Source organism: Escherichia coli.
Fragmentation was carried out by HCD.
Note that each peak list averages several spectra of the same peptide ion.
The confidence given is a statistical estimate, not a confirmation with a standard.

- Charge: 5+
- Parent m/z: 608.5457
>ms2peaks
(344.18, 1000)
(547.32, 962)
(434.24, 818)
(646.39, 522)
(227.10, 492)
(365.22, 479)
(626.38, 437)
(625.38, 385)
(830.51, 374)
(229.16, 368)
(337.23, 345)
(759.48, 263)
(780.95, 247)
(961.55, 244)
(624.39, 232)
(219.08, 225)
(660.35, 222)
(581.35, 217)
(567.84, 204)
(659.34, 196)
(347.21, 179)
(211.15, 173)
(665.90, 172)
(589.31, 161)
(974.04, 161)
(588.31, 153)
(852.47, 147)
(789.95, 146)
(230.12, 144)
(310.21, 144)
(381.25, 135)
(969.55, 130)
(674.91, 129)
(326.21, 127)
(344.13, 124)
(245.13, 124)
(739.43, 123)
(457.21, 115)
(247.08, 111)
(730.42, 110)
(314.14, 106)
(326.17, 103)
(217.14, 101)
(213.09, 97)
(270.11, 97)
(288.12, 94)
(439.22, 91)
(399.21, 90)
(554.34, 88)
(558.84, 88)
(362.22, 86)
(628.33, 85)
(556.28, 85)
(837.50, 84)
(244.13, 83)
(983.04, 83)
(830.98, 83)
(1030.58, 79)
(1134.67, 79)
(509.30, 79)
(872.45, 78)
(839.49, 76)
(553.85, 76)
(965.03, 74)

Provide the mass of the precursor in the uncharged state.
Computed: 3037.692 Da. Method: (m/z − 1.00728) × 5.

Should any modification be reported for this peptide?
The answer is no.

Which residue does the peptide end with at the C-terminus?
R, arginine.

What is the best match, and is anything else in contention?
{"KILLMHTPTVLTETVADTLMALVLSTAR": "confident"}

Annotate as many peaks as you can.
347.21 (y3) | 434.24 (y4) | 547.32 (y5) | 646.39 (y6) | 759.48 (y7) | 830.51 (y8) | 961.55 (y9) | 837.50 (b7) | 1134.67 (b10) | 567.84 (b10²⁺) | 624.39 (b11²⁺) | 674.91 (b12²⁺) | 739.43 (b13²⁺) | 789.95 (b14²⁺) | 839.49 (b15²⁺) | 983.04 (b18²⁺) | 509.30 (b9-H2O²⁺) | 558.84 (b10-H2O²⁺) | 665.90 (b12-H2O²⁺) | 730.42 (b13-H2O²⁺) | 780.95 (b14-H2O²⁺) | 830.98 (b15-NH3²⁺) | 974.04 (b18-H2O²⁺) | 1030.58 (b19-H2O²⁺) | 217.14 (internal LM-CO) | 245.13 (internal LM) | 270.11 (internal ADT-H2O) | 288.12 (internal ADT) | 326.17 (internal LTE-H2O) | 344.18 (internal LTE)

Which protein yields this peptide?
Glyoxylate/hydroxypyruvate reductase B (ghrB, P37666), residues 89 to 116.

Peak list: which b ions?
b7, b10, b11, b12, b13, b14, b15 and b18.

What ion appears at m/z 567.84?
The annotation at m/z 567.84 is b10²⁺, which stands for the first 10 residues (KILLMHTPTV), charge 2+.

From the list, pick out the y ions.
y3, y4, y5, y6, y7, y8 and y9.